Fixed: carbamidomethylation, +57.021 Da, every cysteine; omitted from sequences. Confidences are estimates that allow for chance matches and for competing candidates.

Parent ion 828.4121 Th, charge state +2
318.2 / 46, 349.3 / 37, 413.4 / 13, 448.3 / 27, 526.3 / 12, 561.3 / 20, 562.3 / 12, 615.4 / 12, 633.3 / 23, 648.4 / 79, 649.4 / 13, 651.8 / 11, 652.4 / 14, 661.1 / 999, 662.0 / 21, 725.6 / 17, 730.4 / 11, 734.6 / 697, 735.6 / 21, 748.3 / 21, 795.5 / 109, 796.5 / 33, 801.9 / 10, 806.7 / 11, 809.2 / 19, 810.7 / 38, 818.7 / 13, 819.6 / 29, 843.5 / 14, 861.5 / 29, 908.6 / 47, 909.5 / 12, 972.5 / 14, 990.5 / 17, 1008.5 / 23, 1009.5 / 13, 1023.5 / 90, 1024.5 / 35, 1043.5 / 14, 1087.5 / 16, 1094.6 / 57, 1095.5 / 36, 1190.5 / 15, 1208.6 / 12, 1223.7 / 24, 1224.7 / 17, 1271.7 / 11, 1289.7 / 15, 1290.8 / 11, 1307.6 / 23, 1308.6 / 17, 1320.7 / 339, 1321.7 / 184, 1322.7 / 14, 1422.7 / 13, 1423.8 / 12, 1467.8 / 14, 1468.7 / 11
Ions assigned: y3 at 349.3 | y4 at 448.3 | y6 at 648.4 | y7 at 795.5 | y8 at 908.6 | y9 at 1023.5 | y10 at 1094.6 | y11 at 1223.7 | y12 at 1320.7 | y12(2+) at 661.1 | y13(2+) at 734.6 | b6 at 633.3 | b7 at 748.3 | b8 at 861.5 | b9 at 1008.5 | b10 at 1095.5 | b11 at 1208.6 | b12 at 1307.6 | b13 at 1422.7 | b3-H2O at 318.2 | p-H2O(2+) at 819.6 | y6 M+1 at 649.4 | y7 M+1 at 796.5 | y8 M+1 at 909.5 | b9 M+1 at 1009.5 | y9 M+1 at 1024.5 | y11 M+1 at 1224.7 | b12 M+1 at 1308.6 | y12 M+1 at 1321.7 | b13 M+1 at 1423.8
Candidates:
1. STFPEADIFSLVDSK, probability 0.99
Chemical formula: C75H114N16O26; Explained intensity: 88%; Source protein: Mitochondria-eating protein C-terminal domain-containing protein (CGI_10002917, K1QK25); Position in protein: 637-651; Organism: Magallana gigas; Precursor neutral mass: 1654.810 Da

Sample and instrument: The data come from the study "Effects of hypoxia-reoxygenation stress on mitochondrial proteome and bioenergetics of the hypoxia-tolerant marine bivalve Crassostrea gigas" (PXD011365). Species sampled: Magallana gigas. Recorded for this sample: material: gill mitochondria; extract: phosphoprotein-enriched mitochondrial proteins. The proteins were cleaved with trypsin. Expect fragment mass errors of up to 0.5 m/z.